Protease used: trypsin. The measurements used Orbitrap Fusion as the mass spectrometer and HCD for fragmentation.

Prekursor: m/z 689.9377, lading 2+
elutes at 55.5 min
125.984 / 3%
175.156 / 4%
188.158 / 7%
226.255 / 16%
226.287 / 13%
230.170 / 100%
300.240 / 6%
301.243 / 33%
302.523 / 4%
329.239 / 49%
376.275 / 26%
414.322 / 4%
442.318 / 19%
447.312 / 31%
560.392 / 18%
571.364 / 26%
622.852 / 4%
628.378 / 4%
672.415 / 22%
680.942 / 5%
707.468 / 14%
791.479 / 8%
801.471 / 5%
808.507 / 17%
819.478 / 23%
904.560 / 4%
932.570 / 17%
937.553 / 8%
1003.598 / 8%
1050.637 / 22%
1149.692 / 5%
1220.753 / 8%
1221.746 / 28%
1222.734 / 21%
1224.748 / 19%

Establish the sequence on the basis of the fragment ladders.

Precursor: m/z 689.9377; charge: 2+; neutral mass: 1377.861 Da.

y series | from C-terminus | start H2O + H+ (19.018):
y1 376.275: +357.257 = K(+229.16)
y2 447.312: +71.037 = A
y3 560.392: +113.080 = L/I
y4 707.468: +147.076 = F
y5 808.507: +101.039 = T
y6 937.553: +129.046 = E
y7 1050.637: +113.084 = L/I
From the last y ion to the whole peptide (MH+): 328.23 = V with the terminal +229.16

The b series is read from the N-terminus and starts from a proton (1.007):
b1 329.239: +328.232 = V with the terminal +229.16
b2 442.318: +113.079 = L/I
b3 571.364: +129.046 = E
b4 672.415: +101.051 = T
b5 819.478: +147.063 = F
b6 932.570: +113.092 = L/I
b7 1003.598: +71.028 = A
Difference between MH+ less water and the last b ion: 357.26 = K(+229.16)

Calculated mass 1377.864 Da; matched peptide (tmt)-VLETFLAK(tmt). The ladders do not distinguish L from I.

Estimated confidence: 0.99
Identified fragments: 230.170 is tag ion, 329.239 is b1+, 301.243 is a1+, 447.312 is y2+, 376.275 is y1+, 571.364 is b3+, 819.478 is b5+, 672.415 is b4+, 1050.637 is y7+, 442.318 is b2+, 560.392 is y3+, 932.570 is b6+, 808.507 is y5+, 707.468 is y4+, 791.479 is y5-NH3+, 1003.598 is b7+, 937.553 is y6+, 680.942 is precursor-H2O++, 801.471 is b5-H2O+, 414.322 is a2+